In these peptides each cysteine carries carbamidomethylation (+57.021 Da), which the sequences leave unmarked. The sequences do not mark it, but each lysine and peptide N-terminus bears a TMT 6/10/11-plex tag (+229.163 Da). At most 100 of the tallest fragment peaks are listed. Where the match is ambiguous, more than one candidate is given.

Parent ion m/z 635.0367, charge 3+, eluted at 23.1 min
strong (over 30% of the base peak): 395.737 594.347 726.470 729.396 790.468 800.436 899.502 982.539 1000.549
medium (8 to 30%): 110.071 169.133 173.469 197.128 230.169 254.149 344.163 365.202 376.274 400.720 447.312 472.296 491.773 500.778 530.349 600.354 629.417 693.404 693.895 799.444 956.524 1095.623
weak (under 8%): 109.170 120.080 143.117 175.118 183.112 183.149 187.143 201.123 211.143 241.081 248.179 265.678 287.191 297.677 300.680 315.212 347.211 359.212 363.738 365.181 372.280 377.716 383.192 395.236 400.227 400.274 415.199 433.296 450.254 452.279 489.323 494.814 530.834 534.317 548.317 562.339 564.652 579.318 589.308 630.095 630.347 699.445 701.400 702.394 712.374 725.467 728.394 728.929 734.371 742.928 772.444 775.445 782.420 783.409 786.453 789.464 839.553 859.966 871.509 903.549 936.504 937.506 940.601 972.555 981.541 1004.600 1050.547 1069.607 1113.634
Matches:
  EIQEAVTIPVM[Oxidation]AK | high
PTMs: oxidation on M11
Precursor error: -1.0 ppm
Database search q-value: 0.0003
Source protein: pyridoxal 5'-phosphate synthase (glutamine hydrolyzing) (CTHT_0037170, G0S7V9)
Location: 79-91
Precursor neutral mass: 1902.088 Da
Order not fixed by the main ion series: none
Ions assigned:
m/z 169.133: int(PV-CO)
m/z 183.112: int(VT-H2O)
m/z 183.149: int(IP-CO)
m/z 197.128: int(PV)
m/z 201.123: int(VT)
m/z 211.143: int(IP)
m/z 230.169: tag ion
m/z 265.678: y3-CH4SO++
m/z 297.677: y3++
m/z 315.212: y4-CH4SO++
m/z 344.163: int(PVM[Oxidation])
m/z 347.211: y4++
m/z 359.212: b1
m/z 363.738: y5-CH4SO++
m/z 376.274: y1
m/z 395.737: y5++
m/z 415.199: int(PVM[Oxidation]A)
m/z 447.312: y2
m/z 452.279: y6++
m/z 472.296: b2
m/z 530.349: y3-CH4SO
m/z 594.347: y3
m/z 600.354: b3
m/z 629.417: y4-CH4SO
m/z 701.400: a4
m/z 712.374: b4-NH3
m/z 726.470: y5-CH4SO
m/z 729.396: b4
m/z 772.444: a5
m/z 782.420: b5-H2O
m/z 783.409: b5-NH3
m/z 790.468: y5
m/z 800.436: b5
m/z 839.553: y6-CH4SO
m/z 871.509: a6
m/z 899.502: b6
m/z 903.549: y6
m/z 940.601: y7-CH4SO
m/z 972.555: a7
m/z 982.539: b7-H2O
m/z 1000.549: b7
m/z 1004.600: y7
m/z 1095.623: b8-H2O
m/z 1113.634: b8

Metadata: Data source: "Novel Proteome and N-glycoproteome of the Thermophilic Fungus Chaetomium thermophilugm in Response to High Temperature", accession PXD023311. The analysed material came from Thermochaetoides thermophila. The sample: strain: CGMCC 3.17990; material: mycelium; medium: CCM medium; time: 3 days growth; temperature: 30, 50 and 55 °C mixed in one TMT set; fraction: 1. Digestion: trypsin. For these measurements the instrument was Q Exactive Plus and fragmentation was done by HCD.